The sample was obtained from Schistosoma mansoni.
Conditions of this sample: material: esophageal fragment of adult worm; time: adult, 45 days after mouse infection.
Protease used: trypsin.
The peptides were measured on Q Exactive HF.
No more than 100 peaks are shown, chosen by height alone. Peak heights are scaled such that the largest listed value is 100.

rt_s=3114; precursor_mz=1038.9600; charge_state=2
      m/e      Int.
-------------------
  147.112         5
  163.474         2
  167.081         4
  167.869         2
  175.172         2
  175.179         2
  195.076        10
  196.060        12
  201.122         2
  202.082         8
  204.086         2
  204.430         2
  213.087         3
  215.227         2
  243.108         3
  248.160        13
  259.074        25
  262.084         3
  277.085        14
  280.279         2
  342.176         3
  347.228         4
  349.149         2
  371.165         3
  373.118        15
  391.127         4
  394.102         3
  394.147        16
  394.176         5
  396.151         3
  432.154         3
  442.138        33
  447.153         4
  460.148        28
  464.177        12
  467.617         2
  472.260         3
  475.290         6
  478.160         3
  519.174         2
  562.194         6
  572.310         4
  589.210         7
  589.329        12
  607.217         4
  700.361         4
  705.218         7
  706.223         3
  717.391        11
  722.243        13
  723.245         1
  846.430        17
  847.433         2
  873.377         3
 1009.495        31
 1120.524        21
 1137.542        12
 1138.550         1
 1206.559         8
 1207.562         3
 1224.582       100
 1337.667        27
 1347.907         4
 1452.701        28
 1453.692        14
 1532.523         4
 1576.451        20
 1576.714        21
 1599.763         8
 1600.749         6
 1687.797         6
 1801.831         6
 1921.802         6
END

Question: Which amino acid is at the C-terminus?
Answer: K = lysine.

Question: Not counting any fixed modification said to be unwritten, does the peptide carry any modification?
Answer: Yep: oxidation on M2.

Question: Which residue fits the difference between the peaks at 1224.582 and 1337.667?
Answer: The difference is 113.085, which corresponds to leucine or isoleucine (L/I), residue mass 113.084.

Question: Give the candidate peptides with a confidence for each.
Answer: EM[+15.9949]NSFDISQYEQNQVTK 99%

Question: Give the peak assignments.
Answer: 147.112 (y1); 248.160 (y2); 347.228 (y3); 475.290 (y4); 589.329 (y5); 717.391 (y6); 846.430 (y7); 1009.495 (y8); 1137.542 (y9); 1224.582 (y10); 1337.667 (y11); 1452.701 (y12); 1599.763 (y13); 277.085 (b2); 391.127 (b3); 478.160 (b4); 700.361 (y6-NH3); 1120.524 (y9-NH3); 213.087 (b2-CH4SO); 259.074 (b2-H2O); 373.118 (b3-H2O); 460.148 (b4-H2O); 607.217 (b5-H2O); 722.243 (b6-H2O); 201.122 (int(IS)); 202.082 (int(NS)); 243.108 (int(QN)); 262.084 (int(M[+15.9949]N)); 342.176 (int(NQV)); 349.149 (int(NSF)); 371.165 (int(QNQ)); 464.177 (int(NSFD)); 723.245 (b6-H2O M+1); 847.433 (y7 M+1); 1138.550 (y9 M+1)